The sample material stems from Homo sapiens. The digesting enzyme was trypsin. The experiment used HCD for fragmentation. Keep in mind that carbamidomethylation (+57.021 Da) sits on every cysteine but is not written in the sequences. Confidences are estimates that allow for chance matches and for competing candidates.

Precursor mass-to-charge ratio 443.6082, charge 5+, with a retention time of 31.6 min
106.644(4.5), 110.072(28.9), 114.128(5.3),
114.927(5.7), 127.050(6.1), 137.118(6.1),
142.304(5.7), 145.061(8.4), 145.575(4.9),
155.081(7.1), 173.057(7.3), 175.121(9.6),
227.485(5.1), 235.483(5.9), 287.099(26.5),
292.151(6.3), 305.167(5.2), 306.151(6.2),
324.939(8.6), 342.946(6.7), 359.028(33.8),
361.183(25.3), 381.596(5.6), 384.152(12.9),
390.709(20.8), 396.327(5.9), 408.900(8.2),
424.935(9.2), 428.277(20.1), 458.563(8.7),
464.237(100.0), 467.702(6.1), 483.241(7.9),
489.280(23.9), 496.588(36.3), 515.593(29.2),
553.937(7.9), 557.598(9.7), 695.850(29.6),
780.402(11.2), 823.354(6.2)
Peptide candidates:
#1 DGNPGNDGPPGRDGQPGHKGER (99%)
Precursor mass error: +4.0 ppm
Matched intensity: 63%
From protein: Collagen alpha-2(I) chain (COL1A2, P08123)
Protein positions: 927-948
Protein's organism: Homo sapiens
Order not shown by the fragments: D1-G2, G5-N6, P10-Q15, P16-H18, G20-E21
Matched peaks: 110.07 [H immonium] | 145.06 [a2] | 155.08 [int. PG] | 173.06 [b2] | 175.12 [y1] | 287.10 [b3] | 361.18 [y3] | 384.15 [b4] | 390.71 [y7++] | 464.24 [y13+++] | 489.28 [y4] | 496.59 [y14+++] | 515.59 [y15+++] | 553.94 [y16+++] | 695.85 [y13++]